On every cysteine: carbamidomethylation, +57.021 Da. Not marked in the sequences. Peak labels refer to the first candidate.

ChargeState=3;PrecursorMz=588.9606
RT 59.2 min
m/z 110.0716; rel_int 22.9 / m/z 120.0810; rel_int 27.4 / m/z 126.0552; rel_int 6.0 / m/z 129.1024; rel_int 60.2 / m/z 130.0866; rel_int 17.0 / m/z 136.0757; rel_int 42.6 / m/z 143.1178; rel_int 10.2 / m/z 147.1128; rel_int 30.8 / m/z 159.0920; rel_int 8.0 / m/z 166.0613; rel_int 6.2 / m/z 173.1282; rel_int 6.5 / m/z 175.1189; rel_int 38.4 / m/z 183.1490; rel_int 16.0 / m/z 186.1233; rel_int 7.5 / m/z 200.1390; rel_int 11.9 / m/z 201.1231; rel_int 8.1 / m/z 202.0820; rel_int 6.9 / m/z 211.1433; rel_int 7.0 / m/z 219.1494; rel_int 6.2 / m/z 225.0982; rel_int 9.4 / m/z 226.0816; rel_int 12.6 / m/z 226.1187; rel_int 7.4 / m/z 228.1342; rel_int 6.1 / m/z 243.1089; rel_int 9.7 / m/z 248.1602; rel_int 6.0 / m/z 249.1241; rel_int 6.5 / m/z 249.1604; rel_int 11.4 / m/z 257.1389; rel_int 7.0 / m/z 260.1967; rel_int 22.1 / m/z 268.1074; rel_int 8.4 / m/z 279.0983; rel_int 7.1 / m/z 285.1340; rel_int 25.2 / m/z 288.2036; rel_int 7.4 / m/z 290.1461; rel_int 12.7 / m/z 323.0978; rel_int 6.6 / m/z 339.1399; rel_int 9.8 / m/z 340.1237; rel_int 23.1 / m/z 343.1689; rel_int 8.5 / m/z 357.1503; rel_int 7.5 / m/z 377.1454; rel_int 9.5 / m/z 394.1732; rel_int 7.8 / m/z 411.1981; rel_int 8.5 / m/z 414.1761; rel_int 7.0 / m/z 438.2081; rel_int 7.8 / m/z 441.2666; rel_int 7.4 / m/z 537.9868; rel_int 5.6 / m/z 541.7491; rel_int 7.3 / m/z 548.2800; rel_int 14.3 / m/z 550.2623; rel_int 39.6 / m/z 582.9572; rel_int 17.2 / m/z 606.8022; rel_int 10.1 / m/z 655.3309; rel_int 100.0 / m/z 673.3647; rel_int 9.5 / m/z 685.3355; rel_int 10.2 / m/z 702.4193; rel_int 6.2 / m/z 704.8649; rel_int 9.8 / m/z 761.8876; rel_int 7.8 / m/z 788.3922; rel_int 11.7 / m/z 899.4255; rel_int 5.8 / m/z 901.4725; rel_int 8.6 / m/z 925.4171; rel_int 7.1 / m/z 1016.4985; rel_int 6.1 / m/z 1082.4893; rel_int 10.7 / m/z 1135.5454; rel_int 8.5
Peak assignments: 136.0757 is immonium Y | 175.1189 is y1 | 183.1490 is int. PL-CO | 211.1433 is int. PL | 225.0982 is b2-H2O | 226.0816 is b2-NH3 | 243.1089 is b2 | 290.1461 is y2 | 339.1399 is b3-H2O | 340.1237 is b3-NH3 | 357.1503 is b3 | 411.1981 is y6-H2O 2+ | 438.2081 is b4-H2O | 541.7491 is y8-NH3 2+ | 550.2623 is y8 2+ | 582.9572 is prec-H2O 3+ | 606.8022 is y9 2+ | 655.3309 is y10 2+ | 704.8649 is y11 2+ | 761.8876 is y12 2+ | 1082.4893 is y8-NH3
Best hit: QNNVPLPYTYREDR
P(correct): 99%
Mods: none
Chemical formula: C77H117N23O25
Calculated monoisotopic mass: 1763.8591 Da
Mass error: +0.5 ppm
Bond coverage: 7 of 13
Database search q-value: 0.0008
From protein: Basement membrane-specific heparan sulfate proteoglycan core protein (GEV33_012193, A0A8J6HA11)
Position in protein: 2191-2204

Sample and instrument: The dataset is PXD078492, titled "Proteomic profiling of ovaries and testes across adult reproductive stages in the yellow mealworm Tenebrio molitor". The biological source of the sample is Tenebrio molitor. Gonad proteins digested to peptides; EASY-nLC 1200 with C18 trap and 15 cm analytical column, 120-min gradient, Q Exactive HF, data-dependent acquisition. The sample: material: ovary; time: 1 days post-eclosion. enzyme=trypsin. Instrument and fragmentation method: Q Exactive HF, HCD.